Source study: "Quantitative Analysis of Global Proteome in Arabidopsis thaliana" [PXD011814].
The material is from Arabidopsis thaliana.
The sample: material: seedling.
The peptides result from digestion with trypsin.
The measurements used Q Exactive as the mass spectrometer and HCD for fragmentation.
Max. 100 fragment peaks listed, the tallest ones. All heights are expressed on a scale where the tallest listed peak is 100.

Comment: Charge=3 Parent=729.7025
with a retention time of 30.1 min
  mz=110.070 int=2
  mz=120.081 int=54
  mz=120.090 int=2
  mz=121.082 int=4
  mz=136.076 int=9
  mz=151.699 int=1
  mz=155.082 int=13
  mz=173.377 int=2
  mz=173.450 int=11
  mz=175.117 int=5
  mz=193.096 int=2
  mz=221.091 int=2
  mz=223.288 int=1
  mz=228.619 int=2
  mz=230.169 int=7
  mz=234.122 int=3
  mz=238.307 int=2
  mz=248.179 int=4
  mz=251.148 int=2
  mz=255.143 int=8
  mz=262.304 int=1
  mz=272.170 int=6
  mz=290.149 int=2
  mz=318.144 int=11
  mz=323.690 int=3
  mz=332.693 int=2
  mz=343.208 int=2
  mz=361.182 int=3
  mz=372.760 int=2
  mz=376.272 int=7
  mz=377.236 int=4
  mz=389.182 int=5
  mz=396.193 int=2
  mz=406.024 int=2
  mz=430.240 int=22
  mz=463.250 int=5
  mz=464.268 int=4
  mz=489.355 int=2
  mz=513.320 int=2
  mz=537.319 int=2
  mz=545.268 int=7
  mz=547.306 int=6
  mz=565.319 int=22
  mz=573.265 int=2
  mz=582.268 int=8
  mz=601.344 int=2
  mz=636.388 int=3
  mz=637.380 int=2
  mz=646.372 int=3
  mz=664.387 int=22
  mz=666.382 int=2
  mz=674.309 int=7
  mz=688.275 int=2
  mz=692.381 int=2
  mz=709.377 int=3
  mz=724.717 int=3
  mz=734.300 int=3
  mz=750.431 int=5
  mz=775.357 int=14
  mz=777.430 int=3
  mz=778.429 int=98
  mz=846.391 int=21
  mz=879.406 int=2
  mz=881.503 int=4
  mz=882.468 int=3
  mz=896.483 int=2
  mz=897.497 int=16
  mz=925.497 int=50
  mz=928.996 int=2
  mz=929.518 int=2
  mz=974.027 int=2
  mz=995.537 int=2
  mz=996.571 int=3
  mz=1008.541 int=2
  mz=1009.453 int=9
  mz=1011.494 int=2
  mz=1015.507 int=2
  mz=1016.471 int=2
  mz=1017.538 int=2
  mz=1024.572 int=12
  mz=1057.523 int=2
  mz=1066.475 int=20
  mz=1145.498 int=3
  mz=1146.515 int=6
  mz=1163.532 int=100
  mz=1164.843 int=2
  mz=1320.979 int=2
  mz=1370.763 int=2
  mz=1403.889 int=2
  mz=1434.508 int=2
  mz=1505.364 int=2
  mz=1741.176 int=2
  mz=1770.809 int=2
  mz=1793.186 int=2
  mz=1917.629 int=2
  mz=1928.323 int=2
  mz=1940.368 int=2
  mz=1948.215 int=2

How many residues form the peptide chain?
Residue count: 18.

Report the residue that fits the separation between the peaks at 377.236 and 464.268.
A gap of 87.032 fits serine (S), residue mass 87.032.

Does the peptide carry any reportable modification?
Yes. To report: a TMT 6/10/11-plex tag on the N-terminus.

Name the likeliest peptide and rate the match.
[+229.1629]-FSTVNFVPGYATEDSAPR
Confidence: 99%

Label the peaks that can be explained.
- imm. F, 120.081
- imm. F+i, 121.082
- imm. Y, 136.076
- internal PG, 155.082
- y1, 175.117
- internal GY-CO, 193.096
- internal GY, 221.091
- intact tag, 230.169
- y2-NH3, 255.143
- y2, 272.170
- internal PGY, 318.144
- y3, 343.208
- b1, 377.236
- internal PGYA, 389.182
- y4, 430.240
- b2, 464.268
- a3, 537.319
- y5, 545.268
- b3-H2O, 547.306
- b3, 565.319
- y11-H2O(2+), 573.265
- y11(2+), 582.268
- a4, 636.388
- b4-H2O, 646.372
- b4, 664.387
- y6, 674.309
- a5, 750.431
- y7, 775.357
- b5, 778.429
- y8, 846.391
- a6, 897.497
- b6, 925.497
- a7, 996.571
- y9, 1009.453
- b7, 1024.572
- y10, 1066.475
- y11-NH3, 1146.515
- y11, 1163.532

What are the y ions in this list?
y1, y2, y3, y4, y5, y6, y7, y8, y9, y10 and y11.

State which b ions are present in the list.
b1, b2, b3, b4, b5, b6 and b7.

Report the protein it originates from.
Receptor-like protein kinase HERK 1 (HERK1, Q9LX66), residues 243 to 260; it is shared, with other genes numbering 3.

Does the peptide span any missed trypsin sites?
Zero.